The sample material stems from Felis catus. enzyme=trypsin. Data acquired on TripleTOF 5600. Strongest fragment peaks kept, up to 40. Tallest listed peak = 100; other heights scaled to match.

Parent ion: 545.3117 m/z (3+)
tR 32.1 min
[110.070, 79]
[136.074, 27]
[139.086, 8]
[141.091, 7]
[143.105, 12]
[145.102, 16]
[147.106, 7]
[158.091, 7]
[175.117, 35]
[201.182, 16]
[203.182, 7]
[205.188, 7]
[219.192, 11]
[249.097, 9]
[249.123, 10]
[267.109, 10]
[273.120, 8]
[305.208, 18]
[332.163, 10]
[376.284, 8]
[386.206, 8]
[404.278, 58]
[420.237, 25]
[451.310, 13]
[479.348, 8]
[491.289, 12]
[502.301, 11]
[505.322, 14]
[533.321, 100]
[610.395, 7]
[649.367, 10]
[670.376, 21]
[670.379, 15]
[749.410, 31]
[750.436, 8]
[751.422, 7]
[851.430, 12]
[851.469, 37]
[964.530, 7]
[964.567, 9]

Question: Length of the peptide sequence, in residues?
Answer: It has 11 residues.

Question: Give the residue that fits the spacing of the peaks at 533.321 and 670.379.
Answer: Here the gap is 137.058, a match for histidine (H) with its residue mass of 137.059.

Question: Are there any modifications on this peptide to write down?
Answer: Yes. On the peptide: an iTRAQ 8-plex tag on the N-terminus.

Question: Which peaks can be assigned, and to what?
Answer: 175.117 is y1 +R | 502.301 is y4 +VLD | 649.367 is y5 +F | 851.469 is y7 +TT | 964.530 is y8 +L | 404.278 is b1 +(itraq8)-V | 533.321 is b2 +E | 670.379 is b3 +H | 158.091 is y1-NH3 | 273.120 is y2-NH3 | 386.206 is y3-NH3 | 376.284 is a1 | 505.322 is a2 | 249.097 is int. EH-H2O | 249.123 is int. TF | 267.109 is int. EH | 110.070 is imm(H)

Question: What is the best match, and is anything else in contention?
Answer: (itraq8)-VEHLTTFVLDR
Probability correct: 99%

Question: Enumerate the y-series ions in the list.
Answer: y1, y4, y5, y7 and y8.

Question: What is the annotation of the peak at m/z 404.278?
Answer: It is b1 at m/z 404.278: the first residue (V), charge 1+.

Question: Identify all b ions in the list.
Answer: b1, b2 and b3.